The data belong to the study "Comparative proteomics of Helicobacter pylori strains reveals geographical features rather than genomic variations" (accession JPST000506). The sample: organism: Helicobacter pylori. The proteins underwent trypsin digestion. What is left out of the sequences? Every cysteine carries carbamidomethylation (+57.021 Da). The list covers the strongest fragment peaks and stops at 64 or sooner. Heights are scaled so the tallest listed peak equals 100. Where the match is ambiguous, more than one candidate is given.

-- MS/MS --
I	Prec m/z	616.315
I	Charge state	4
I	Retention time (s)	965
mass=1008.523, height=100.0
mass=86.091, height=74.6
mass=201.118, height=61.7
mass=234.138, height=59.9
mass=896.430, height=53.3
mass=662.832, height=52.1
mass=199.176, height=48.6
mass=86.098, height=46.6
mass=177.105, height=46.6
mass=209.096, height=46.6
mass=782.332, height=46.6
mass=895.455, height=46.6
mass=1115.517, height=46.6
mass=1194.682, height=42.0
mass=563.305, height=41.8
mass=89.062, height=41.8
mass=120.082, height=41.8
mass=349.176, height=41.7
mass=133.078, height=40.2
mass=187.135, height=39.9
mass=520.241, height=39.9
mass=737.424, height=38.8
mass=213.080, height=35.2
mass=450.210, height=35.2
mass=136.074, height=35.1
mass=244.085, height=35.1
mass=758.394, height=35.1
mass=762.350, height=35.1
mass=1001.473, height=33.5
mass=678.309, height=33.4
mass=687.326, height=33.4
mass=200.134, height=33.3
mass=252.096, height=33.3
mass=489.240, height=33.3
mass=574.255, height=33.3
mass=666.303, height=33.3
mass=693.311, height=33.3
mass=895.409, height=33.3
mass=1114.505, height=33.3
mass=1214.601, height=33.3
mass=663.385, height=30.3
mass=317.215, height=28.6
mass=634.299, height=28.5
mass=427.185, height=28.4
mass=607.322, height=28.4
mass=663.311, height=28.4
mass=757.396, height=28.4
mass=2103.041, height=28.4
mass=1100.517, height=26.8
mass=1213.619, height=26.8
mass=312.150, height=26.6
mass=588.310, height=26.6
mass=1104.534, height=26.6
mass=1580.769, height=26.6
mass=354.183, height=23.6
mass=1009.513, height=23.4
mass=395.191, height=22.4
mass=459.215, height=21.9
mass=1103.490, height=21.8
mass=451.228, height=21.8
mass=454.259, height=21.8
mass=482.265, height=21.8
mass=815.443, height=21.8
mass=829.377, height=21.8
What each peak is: y(2) +SK = 234.138; y(3) +D = 349.176; y(4) +T = 450.210; y(5) +L = 563.305; y(7) +GH = 757.396; y(9) +DE = 1001.473; y(10) +L = 1114.505; y(11) +V = 1213.619; y(11)(2+) = 607.322; b(2) +AH = 209.096; b(5) +PDV = 520.241; b(7) +FN(deam) = 782.332; b(8) +L = 895.409; b(9) +L = 1008.523; y(12)-NH3(2+) = 662.832; b(10)-NH3 = 1104.534; int. PDV = 312.150; int. PDVF = 459.215; int. PDVFN(deam) = 574.255; int. PDVFN(deam)L = 687.326; immonium L/I = 86.098; immonium F = 120.082; b(9) isotope = 1009.513
Best hit: AHPDVFN(deam)LLLQVLDEGHLTDSK
Est. probability: 98%
Close rivals: -
Modified residues: deamidation on N7; Formula: C110H172N28O36; Cleavages seen: 13 of 21; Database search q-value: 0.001; Protein match: Chaperone protein ClpB (clpB, P71404); Stretches of unproven order: A1-H2, P3-V5, F6-N7, L10-Q11, D14-E15, G16-H17, S21-K22